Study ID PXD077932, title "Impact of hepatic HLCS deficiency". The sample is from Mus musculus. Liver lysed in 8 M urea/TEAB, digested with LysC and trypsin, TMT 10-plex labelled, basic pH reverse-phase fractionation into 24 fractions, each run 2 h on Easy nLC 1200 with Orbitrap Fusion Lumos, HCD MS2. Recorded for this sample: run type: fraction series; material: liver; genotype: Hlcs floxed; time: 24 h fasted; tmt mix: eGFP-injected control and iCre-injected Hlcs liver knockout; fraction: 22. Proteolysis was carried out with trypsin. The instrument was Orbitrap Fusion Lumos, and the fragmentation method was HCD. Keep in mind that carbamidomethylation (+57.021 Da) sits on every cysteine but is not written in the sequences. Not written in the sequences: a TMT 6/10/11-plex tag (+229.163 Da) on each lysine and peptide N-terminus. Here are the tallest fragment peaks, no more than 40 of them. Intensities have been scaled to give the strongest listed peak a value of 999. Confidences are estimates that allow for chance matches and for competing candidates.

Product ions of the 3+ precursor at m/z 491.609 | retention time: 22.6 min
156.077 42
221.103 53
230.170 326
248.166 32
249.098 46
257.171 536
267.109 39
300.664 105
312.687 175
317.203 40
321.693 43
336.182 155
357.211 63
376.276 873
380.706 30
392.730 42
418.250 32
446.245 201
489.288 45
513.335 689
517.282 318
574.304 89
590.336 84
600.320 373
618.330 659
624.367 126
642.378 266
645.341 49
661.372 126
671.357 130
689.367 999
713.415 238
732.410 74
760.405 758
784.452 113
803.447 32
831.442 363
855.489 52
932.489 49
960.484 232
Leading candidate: SEATAAAEHK
Est. probability: 0.99
Also possible: none close
Modifications: only the fixed ones; Monoisotopic mass: 1471.8037 Da; Matched intensity: 94%; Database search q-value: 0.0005; Protein match: Phosphoenolpyruvate carboxykinase, cytosolic [GTP] (Pck1, Q9Z2V4); Protein positions: 462-471
Fragment assignments:
m/z 689.367: b5
m/z 376.276: y1
m/z 760.405: b6
m/z 513.335: y2
m/z 618.330: b4
m/z 257.171: y2++
m/z 600.320: b4-H2O
m/z 831.442: b7
m/z 230.170: tag ion
m/z 517.282: b3
m/z 642.378: y3
m/z 713.415: y4
m/z 960.484: b8
m/z 446.245: b2
m/z 312.687: y3-H2O++
m/z 671.357: b5-H2O
m/z 624.367: y3-H2O
m/z 661.372: a5
m/z 784.452: y5
m/z 590.336: a4
m/z 732.410: a6
m/z 357.211: y4++
m/z 855.489: y6
m/z 932.489: a8
m/z 249.098: int(EH-H2O)
m/z 489.288: a3
m/z 321.693: y3++
m/z 392.730: y5++
m/z 317.203: b1
m/z 267.109: int(EH)
m/z 418.250: a2
m/z 803.447: a7